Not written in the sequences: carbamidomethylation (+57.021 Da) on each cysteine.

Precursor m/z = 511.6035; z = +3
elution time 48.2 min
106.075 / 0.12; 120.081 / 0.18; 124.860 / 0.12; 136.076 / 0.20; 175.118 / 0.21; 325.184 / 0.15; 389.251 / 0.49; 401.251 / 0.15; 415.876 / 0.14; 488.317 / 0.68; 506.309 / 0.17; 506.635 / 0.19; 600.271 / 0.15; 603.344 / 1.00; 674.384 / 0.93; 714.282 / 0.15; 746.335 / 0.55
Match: NPLYEEIADVTIR (high)
Mods: none
Formula: C68H109N17O23
Theoretical neutral mass: 1531.7882 Da
Error: +0.3 ppm
Bonds covered: 7 of 12
Stretches of unproven order: N1-L3, Y4-E6, T11-I12
Assigned peaks: 136.076 [imm Y], 175.118 [y1], 325.184 [b3], 389.251 [y3], 488.317 [y4], 600.271 [b5-NH3], 603.344 [y5], 674.384 [y6], 746.335 [b6]

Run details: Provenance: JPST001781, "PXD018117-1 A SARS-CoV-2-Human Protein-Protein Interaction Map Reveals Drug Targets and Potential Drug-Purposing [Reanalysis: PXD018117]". The peptides result from digestion with trypsin. Data were collected on Q Exactive Plus.